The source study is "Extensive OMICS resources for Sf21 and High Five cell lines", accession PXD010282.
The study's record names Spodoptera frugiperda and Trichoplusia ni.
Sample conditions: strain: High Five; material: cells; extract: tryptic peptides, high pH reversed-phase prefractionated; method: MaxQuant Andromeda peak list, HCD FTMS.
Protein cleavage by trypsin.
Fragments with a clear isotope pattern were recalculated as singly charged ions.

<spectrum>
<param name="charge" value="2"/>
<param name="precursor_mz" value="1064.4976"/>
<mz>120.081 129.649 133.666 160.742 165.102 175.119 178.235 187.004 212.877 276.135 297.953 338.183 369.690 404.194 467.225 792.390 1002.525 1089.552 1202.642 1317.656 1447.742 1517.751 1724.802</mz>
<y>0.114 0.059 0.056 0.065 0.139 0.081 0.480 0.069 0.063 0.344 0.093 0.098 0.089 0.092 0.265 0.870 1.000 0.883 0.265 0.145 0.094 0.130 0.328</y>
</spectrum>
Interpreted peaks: {"immonium F": 120.08, "y1": 175.12, "b2": 276.14, "y2": 338.18, "b3": 404.19, "y3": 467.23, "y6": 792.39, "y8": 1002.53, "y9": 1089.55, "y10": 1202.64, "y14": 1724.80}
Sequence: FQQYDEDLSPLPIDEYR
Chance of being right: 0.99
Mass error: +0.5 ppm
Share of listed intensity explained: 75%
Backbone bonds with an ion: 9 of 16
Residues whose order the peaks leave open: F1-Q2, Y4-D7, P10-L11, P12-D14